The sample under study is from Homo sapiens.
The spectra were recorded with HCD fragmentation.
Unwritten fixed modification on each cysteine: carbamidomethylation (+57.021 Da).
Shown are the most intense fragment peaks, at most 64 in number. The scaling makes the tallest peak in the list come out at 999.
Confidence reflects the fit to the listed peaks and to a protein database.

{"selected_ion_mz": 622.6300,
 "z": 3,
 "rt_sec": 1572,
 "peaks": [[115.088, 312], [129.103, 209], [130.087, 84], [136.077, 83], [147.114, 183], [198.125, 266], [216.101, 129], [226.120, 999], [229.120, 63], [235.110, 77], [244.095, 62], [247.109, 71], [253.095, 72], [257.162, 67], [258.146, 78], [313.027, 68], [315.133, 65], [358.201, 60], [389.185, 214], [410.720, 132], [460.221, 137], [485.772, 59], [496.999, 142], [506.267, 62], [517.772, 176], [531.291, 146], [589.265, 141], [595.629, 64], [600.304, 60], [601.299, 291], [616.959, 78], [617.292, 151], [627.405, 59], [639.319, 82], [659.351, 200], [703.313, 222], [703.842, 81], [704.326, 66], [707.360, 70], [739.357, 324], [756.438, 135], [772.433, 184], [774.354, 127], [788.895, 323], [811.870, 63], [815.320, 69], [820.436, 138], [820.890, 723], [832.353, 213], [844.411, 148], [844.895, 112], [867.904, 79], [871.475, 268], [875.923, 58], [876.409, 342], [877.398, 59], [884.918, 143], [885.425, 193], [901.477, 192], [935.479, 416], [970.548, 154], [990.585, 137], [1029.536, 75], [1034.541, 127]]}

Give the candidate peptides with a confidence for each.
{"PQYAENEVDEM[+15.9949]RIQK": "90%"}

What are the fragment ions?
226.120  b2
820.890  y13^2+
935.479  y7
876.409  y14-17^2+
739.357  y12^2+
788.895  y13-64^2+
601.299  precursor-64^3+
871.475  y7-64
198.125  a2
703.313  b6
389.185  b3
832.353  b7
129.103  y1-18
885.425  y14^2+ isotope
147.114  y1
517.772  y8^2+
617.292  precursor-17^3+ isotope
884.918  y14^2+
589.265  b5
820.436  y6
460.221  b4
756.438  y6-64
410.720  y6^2+
216.101  internal EN-28
1034.541  y8
130.087  y1-17
136.077  Imm-Y
639.319  y10^2+
703.842  y11^2+
258.146  y2-17
616.959  precursor-17^3+
235.110  internal YA
707.360  y12-64^2+
815.320  b7-17
257.162  y2-18
315.133  internal AEN
229.120  internal EV
244.095  internal EN
485.772  y8-64^2+
875.923  y14-18^2+

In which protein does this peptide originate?
Cytoplasmic dynein 2 light intermediate chain 1 (DYNC2LI1, Q8TCX1), residues 315 to 329.

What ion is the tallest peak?
That's b2 at m/z 226.120, in other words the first 2 residues (PQ), charge 1+.

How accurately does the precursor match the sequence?
We calculate m/z 622.6281, so the error is +3.0 ppm.

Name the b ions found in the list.
b2, b3, b4, b5, b6 and b7.